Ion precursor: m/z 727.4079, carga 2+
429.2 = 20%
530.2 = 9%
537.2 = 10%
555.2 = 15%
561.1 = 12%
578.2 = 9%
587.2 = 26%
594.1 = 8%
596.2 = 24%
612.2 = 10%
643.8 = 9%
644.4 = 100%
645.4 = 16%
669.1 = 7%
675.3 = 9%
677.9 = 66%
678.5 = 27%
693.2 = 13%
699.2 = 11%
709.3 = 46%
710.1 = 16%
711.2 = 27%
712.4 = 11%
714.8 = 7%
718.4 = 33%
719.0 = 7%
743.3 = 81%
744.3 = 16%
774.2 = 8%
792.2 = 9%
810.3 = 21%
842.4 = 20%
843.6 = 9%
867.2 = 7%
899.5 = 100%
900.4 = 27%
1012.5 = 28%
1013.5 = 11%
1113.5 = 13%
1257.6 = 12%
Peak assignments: 530.2 is y_5, 537.2 is b_6-H2O, 555.2 is b_6, 587.2 is y_6, 594.1 is b_7-H2O, 612.2 is b_7, 644.4 is y_7, 645.4 is y_7 13C, 677.9 is y_15^2+, 711.2 is b_8, 712.4 is b_8 13C, 718.4 is precursor-H2O^2+, 743.3 is y_8, 744.3 is y_8 13C, 810.3 is b_9, 842.4 is y_9, 843.6 is y_9 13C, 867.2 is b_10, 899.5 is y_10, 900.4 is y_10 13C, 1012.5 is y_11, 1013.5 is y_11 13C, 1113.5 is y_12, 1257.6 is y_14
Match: VPGSTIGVVGGGQLGR (almost certain)
Mods: none; Precursor mass error: -2.5 ppm; Backbone bonds with an ion: 10 of 15; Observed mass: 1452.801 Da; Order taken from the database: G3-S4, G12-R16

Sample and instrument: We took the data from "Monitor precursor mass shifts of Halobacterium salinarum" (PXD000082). The study covers Halobacterium salinarum and Homo sapiens. The study monitors systematic precursor mass shifts in high-resolution LC-MS/MS proteomics data, using tryptic digests of Halobacterium salinarum NRC-1 lysates, including a gas vesicle-depleted lysate, and human lung adenocarcinoma cell line lysates. This run is a gas vesicle-depleted lysate of H. salinarum NRC-1. Experimental condition: strain: NRC-1; material: gas vesicle-depleted cell lysate; medium: complex Halobacterium medium with trace metals (CM+). Digestion protease: trypsin. Instrument and fragmentation method: LTQ Orbitrap, CID. Fragment m/z values are accurate only to about 0.5.